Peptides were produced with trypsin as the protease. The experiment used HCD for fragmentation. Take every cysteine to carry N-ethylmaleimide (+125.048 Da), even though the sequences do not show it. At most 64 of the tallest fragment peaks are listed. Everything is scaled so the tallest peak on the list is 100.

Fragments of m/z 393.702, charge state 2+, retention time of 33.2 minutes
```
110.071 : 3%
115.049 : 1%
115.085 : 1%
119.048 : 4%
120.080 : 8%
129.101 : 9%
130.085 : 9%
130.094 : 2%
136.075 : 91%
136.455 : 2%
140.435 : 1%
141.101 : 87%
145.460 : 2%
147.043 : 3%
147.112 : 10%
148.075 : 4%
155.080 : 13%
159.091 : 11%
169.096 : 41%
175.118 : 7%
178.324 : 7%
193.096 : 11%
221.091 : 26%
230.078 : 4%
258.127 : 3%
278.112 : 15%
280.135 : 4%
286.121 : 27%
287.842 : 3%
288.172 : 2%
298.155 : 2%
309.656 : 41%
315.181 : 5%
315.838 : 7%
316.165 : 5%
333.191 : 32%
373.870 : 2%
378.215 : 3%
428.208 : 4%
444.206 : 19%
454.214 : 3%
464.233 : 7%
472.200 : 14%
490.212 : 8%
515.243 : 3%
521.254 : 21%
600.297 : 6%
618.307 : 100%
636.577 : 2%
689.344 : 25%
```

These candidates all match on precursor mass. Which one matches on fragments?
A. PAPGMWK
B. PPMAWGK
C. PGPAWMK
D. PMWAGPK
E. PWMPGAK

A
Matched b and y ion counts: 9 for A, 2 for B, 4 for C, 2 for D and 2 for E.

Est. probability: 0.99
Fragment annotation: 147.11 y1, 333.19 y2, 464.23 y3, 521.25 y4, 618.31 y5, 309.66 y5^2+, 689.34 y6, 169.10 b2, 454.21 b5, 129.10 y1-18, 130.09 y1-17, 315.18 y2-18, 316.17 y2-17, 141.10 a2, 155.08 int(PG), 286.12 int(PGM), 472.20 int(PGMW), 159.09 Imm-W